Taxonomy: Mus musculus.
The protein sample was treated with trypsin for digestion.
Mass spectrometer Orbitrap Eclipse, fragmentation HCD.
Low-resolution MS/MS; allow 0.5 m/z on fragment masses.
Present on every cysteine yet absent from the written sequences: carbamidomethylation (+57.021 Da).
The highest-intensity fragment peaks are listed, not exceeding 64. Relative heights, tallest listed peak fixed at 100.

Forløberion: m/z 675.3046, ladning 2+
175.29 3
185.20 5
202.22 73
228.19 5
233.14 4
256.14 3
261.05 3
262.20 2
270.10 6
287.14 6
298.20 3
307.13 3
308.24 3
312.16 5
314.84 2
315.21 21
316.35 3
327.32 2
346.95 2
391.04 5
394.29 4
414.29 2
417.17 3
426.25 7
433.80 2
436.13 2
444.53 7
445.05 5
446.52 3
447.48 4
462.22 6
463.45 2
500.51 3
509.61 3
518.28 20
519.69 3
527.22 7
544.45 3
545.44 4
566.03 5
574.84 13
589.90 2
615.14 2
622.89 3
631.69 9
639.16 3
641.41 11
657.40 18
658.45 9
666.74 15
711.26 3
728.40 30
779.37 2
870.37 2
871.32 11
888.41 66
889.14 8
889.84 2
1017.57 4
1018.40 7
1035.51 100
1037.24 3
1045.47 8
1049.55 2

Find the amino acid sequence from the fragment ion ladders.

Converting the precursor at m/z 675.3046 (2+) to neutral mass gives 1348.595 Da.

From a start of water plus a proton (19.018), the y ions read from the C-terminal end:
y1 175.29: +156.27 = R
y3 426.25: +250.96 = tentatively H + N, order unknown
y4 527.22: +100.97 = T
y5 641.41: +114.19 = N
y6 728.40: +86.99 = S
y7 888.41: +160.01 = C(+57.02)
y8 1035.51: +147.10 = F
Final y -> MH+: 314.09 = tentatively K/Q + W, order unknown

b-ion ladder, read starting at the N-terminus, from a single proton (1.007):
b2 202.22: +201.21 = tentatively N + S, order unknown
b3 315.21: +112.99 = L/I
b4 462.22: +147.01 = F

These singly charged ions give only part of the sequence: (201.21 Da)LFCSNT(250.96 Da)R. Mass does not tell L from I, so L stands for either.

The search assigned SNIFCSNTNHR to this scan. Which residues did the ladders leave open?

Gap 201.21 -> SN (201.075)
Gap 250.96 -> NH (251.102)
Total: 1348.594 Da calculated, 1348.595 Da from the precursor.

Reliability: high
Peak annotations:
ion	m/z
y1	175.29
y3	426.25
y4	527.22
y5	641.41
y6	728.40
y7	888.41
y8	1035.51
y8^2+	518.28
y9^2+	574.84
y10^2+	631.69
b2	202.22
b3	315.21
b4	462.22
y7-H2O	870.37
y7-NH3	871.32
y8-H2O	1017.57
b2-NH3	185.20
b3-NH3	298.20
a3	287.14